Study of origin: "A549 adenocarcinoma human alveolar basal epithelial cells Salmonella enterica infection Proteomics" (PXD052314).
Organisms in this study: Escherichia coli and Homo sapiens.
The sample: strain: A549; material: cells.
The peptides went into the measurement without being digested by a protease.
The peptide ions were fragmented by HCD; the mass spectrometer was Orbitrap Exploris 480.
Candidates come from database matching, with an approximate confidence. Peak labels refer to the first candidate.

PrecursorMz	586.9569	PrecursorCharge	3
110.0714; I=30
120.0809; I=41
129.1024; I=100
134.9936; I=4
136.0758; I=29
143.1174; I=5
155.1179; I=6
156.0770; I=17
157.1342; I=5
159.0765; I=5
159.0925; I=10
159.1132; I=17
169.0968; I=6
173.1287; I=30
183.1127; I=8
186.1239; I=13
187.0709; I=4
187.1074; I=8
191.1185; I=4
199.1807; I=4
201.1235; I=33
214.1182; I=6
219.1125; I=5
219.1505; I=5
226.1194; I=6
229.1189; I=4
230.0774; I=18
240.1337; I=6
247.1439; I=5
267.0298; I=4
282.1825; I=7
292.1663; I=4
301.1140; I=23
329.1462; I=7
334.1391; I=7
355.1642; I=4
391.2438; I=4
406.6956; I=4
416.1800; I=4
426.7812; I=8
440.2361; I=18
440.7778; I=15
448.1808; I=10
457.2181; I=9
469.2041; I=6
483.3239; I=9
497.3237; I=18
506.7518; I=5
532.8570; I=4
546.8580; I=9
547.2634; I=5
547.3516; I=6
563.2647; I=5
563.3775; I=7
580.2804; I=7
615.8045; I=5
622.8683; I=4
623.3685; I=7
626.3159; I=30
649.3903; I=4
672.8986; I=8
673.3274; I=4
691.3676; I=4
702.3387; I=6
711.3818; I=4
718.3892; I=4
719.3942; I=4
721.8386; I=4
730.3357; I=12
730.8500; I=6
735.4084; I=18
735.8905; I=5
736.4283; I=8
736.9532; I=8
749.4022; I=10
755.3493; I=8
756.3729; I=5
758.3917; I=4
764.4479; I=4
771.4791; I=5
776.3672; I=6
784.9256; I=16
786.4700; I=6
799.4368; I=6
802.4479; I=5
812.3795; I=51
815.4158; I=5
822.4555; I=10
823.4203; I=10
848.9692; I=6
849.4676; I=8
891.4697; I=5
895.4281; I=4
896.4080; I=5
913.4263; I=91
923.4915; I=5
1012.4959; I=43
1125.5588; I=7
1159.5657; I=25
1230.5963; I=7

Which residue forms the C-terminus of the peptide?
It is histidine (H).

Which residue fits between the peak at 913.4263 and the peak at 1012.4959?
A residue mass of 99.0684, that of valine (V), matches the observed gap of 99.0696.

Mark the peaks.
156.0770: y1, 440.2361: y4, 626.3159: y5, 812.3795: y7, 406.6956: y7++, 913.4263: y8, 457.2181: y8++, 1012.4959: y9, 506.7518: y9++, 1159.5657: y10, 580.2804: y10++, 1230.5963: y11, 615.8045: y11++, 730.3357: y13++, 201.1235: b2, 896.4080: y8-NH3, 183.1127: b2-H2O, 282.1825: b3-H2O, 173.1287: a2, 159.0765: internal-TG, 159.1132: internal-SV-CO, 169.0968: internal-SV-H2O, 186.1239: internal-VN-CO, 187.0709: internal-DA, 187.1074: internal-SV, 191.1185: internal-AF-CO, 214.1182: internal-VN, 219.1125: internal-AF, 219.1505: internal-FV-CO, 230.0774: internal-ND, 247.1439: internal-FV, 301.1140: internal-NDA, 329.1462: internal-VND, 334.1391: internal-DAF, 416.1800: internal-SVND, 448.1808: internal-NDAF, 110.0714: immonium H, 120.0809: immonium F, 159.0925: immonium W

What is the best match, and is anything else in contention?
LSVNDAFVTGEWGRAH
How sure: 99%

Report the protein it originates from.
Peroxiredoxin-5, mitochondrial (PRDX5, P30044, Homo sapiens), residues 126 to 141.

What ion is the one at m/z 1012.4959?
m/z 1012.4959: y9, the last 9 residues (VTGEWGRAH), charge 1+.